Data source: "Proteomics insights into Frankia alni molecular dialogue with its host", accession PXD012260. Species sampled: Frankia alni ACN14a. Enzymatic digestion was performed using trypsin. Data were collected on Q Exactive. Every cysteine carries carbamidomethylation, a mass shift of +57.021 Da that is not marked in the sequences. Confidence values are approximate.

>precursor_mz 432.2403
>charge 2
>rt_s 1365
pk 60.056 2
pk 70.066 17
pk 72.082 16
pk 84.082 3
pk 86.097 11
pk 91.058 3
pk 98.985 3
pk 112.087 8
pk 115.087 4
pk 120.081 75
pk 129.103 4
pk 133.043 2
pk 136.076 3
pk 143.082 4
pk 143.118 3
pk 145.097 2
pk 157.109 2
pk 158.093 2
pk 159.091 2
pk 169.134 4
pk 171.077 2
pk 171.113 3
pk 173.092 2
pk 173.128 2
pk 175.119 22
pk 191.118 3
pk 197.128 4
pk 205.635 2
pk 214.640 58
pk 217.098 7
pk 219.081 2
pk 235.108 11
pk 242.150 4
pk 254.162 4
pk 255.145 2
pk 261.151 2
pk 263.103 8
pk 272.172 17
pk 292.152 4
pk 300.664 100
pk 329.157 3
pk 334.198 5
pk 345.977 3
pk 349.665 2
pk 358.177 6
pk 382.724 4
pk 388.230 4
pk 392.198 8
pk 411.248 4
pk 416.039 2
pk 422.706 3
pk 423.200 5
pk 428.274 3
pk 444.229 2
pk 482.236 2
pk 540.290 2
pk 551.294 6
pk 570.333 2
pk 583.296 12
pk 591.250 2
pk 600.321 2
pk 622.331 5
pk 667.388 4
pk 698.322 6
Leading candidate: AAVAYGVGR
How sure: 90%
Modifications: none
Theoretical neutral mass: 862.4661 Da
Explained intensity: 15%
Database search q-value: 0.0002
Taxon: Frankia alni
Ion assignments: 72.082 is V immonium, 112.087 is R-NH3 immonium, 115.087 is a2, 136.076 is Y immonium, 143.082 is b2, 157.109 is y1-H2O, 158.093 is y1-NH3, 175.119 is y1, 242.150 is b3, 388.230 is y4, 551.294 is y5, 622.331 is y6